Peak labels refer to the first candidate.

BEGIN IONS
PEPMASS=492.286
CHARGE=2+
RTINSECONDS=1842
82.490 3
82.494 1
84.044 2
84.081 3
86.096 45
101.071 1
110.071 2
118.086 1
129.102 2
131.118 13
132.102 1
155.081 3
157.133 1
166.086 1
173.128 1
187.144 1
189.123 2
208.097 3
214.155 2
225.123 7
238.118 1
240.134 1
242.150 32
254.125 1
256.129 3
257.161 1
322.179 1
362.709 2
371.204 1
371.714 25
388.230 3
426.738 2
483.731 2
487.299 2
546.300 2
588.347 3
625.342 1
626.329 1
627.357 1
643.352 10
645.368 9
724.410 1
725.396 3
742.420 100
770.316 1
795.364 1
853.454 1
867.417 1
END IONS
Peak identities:
mz,ion
84.044,imm Q-NH3
86.096,imm L/I
101.071,imm Q
118.086,y1
155.081,int. PG
214.155,a2
225.123,b2-NH3
238.118,int. PGT-H2O
242.150,b2
256.129,int. PGT
257.161,y2-NH3
322.179,b3-NH3
362.709,y7-H2O^2
371.204,y3-NH3
371.714,y7^2
388.230,y3
426.738,y8-H2O^2
487.299,y4
588.347,y5
625.342,int. PGTVNR
627.357,y6-H2O
645.368,y6
724.410,y7-H2O
725.396,y7-NH3
742.420,y7
853.454,y8-NH3
Proposed sequence: IQPGTVNRV (0.99)
Molecular formula: C42H74N14O13 | Monoisotopic mass: 982.5560 Da | Share of listed intensity explained: 82% | Backbone bonds with an ion: 6 of 8 | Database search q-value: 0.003 | Protein: Transcriptional repressor p66-beta (GATAD2B, Q8WXI9) | Protein positions: 324-332 | Taxon: Homo sapiens | Measured neutral mass: 982.557 Da | Order not shown by the fragments: I1-Q2, N7-R8

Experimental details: Source species: Homo sapiens. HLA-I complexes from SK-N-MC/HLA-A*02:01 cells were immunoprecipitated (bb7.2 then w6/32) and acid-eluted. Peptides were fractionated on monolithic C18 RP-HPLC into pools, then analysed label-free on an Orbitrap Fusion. Sample details: run type: fraction series; strain: SK-N-MC expressing HLA-A*02:01; material: cells; health: Ewing sarcoma; treatment: interferon gamma; dose: 100 IU/mL; time: 24 h; extract: HLA class I peptides (bb7.2 immunoprecipitation); fraction: 1. Peptides analyzed as is, no protease digest. The peptide ions were fragmented by HCD; the mass spectrometer was Orbitrap Fusion.